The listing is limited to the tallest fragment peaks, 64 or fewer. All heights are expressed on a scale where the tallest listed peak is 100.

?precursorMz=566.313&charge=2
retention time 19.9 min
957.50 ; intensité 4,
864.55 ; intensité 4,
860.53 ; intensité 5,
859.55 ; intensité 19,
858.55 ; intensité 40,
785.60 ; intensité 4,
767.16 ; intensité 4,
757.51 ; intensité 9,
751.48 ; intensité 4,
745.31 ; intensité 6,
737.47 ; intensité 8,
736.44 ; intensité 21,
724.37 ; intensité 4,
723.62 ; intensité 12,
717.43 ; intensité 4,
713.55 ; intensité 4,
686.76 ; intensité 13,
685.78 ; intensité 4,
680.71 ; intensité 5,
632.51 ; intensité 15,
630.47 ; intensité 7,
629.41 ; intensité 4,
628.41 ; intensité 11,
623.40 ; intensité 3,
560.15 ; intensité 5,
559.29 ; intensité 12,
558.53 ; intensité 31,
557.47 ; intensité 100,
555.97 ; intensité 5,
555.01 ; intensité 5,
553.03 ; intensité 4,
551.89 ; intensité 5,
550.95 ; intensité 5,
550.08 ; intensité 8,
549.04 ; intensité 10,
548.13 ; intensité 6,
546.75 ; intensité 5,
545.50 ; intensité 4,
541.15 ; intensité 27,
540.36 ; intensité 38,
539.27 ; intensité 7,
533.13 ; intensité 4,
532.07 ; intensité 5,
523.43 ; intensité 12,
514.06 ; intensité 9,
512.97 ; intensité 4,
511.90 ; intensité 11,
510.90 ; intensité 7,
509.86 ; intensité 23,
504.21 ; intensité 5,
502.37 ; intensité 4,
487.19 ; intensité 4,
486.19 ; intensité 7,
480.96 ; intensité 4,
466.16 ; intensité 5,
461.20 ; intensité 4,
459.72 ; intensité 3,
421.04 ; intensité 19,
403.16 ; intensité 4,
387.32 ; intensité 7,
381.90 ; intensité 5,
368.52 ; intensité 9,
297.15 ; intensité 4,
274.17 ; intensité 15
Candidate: IC[+57.0215]TEAAVLVR
Reliability: 0.99
Molecular formula: C48H86N14O15S | Intensity explained: 32% | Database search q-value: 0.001 | Protein: Histone H2B (LINF_170019500, A0A6L0X3B0) | Taxon: Leishmania infantum | Precursor neutral mass: 1130.611 Da
Ion assignments: b2 or y2 274.17; y3 387.32; y8-H2O++ 421.04; b4-H2O 486.19; b4 504.21; y9++ 509.86; y5-NH3 540.36; y6 628.41; y6 iso1 629.41; a7 717.43; b7 745.31; y7 757.51; y8 858.55; y8 iso1 859.55; b9 957.50

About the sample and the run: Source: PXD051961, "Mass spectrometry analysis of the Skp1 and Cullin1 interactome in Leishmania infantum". Taxon: Leishmania infantum. The sample: material: promastigote cells; genotype: 3xmyc-mCherry::CUL1 tagged; treatment: anti-myc pull-down, bait CUL1; extract: anti-myc immunoprecipitate, on-bead tryptic digest. The protease here was trypsin. MS instrument: LTQ Orbitrap Velos | fragmentation: CID. Fragment m/z values are accurate only to about 0.5.